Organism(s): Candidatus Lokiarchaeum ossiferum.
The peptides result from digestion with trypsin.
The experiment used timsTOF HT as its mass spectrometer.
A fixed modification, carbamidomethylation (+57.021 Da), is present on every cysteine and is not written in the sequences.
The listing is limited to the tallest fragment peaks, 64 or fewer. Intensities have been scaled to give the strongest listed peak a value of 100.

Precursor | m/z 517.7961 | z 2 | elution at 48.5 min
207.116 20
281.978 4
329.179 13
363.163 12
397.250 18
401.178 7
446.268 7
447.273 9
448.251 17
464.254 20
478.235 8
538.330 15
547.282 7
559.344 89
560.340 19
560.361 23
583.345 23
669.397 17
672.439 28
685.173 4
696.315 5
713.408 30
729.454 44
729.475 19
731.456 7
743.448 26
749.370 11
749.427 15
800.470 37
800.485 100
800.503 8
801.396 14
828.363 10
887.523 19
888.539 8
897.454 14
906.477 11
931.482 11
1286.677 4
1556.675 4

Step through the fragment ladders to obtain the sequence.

Precursor: m/z 517.7961; charge: 2+; neutral mass: 1033.578 Da.

For the y series, read from the C-terminus and start from water plus a proton (19.018):
y? 446.268: +427.250 = residues left unassigned
y? 559.344: +113.076 = L/I
y? 672.439: +113.095 = L/I
y? 729.454: +57.015 = G
y? 800.485: +71.031 = A
y? 887.523: +87.038 = S
Delta (MH+ - last y): 147.06 = F

Reading, N- to C-terminus: FSAGLL<gap 427.250> (unresolved stretches are given as masses). Mass does not tell L from I, so L stands for either.

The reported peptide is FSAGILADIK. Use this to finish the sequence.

427.250 Da is ADIK, whose residues add up to 427.243.
The whole peptide comes to 1033.581 Da, against 1033.578 measured.

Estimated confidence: 0.99
Identified fragments: 207.116 = a2; 363.163 = b4; 446.268 = y4; 559.344 = y5; 672.439 = y6; 729.454 = y7; 800.485 = y8; 887.523 = y9